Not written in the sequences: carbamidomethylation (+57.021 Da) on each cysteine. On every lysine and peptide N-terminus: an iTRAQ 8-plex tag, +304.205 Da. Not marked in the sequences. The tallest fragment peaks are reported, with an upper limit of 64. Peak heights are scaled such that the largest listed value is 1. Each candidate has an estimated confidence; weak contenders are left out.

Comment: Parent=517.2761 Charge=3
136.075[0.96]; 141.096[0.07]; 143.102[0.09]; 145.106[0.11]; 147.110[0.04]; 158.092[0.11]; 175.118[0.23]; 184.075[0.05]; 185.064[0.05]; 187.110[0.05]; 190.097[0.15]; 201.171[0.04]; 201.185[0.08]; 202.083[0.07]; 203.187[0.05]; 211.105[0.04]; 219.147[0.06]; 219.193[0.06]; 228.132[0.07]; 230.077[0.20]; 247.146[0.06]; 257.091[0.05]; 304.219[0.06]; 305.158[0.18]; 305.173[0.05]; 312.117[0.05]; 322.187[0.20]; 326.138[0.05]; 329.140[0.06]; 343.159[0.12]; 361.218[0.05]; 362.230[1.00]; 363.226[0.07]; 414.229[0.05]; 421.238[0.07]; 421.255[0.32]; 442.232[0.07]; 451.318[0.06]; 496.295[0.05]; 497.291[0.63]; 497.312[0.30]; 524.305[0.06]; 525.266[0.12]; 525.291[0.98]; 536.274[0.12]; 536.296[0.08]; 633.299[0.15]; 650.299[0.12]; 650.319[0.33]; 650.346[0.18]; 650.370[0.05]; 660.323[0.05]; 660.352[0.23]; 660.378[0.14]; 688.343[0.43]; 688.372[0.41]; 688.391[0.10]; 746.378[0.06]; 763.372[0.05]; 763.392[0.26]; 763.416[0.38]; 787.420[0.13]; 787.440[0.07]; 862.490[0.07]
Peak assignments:
362.23,b1
525.29,b2
136.08,immonium Y
688.37,b3
763.42,y6
650.32,y5
421.26,y3
497.31,a2
175.12,y1
322.19,y2
230.08,int ND
305.16,y2-NH3
633.30,y5-NH3
660.38,a3
787.42,b4
343.16,int LND
536.27,y4
158.09,y1-NH3
228.13,int LN
862.49,y7
202.08,int ND-CO
442.23,int VLND
329.14,int NDV
219.15,int VF-CO
746.38,y6-NH3
247.15,int VF
Shortlist:
- GYYVLNDVFR 99%
Modifications: only the fixed ones
Chemical formula: C66[13C]7H108N17[15N]O19
Intensity explained: 63%
Cleavages seen: 9 of 9
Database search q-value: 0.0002
Residues the ladder does not order: none

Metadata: Origin (species): Arachis hypogaea. Sample details: run type: fraction series; material: shell; extract: high-pH reversed-phase peptide fraction; itraq channels: mixed treatment conditions. Digestion: trypsin. Instrument: TripleTOF 5600.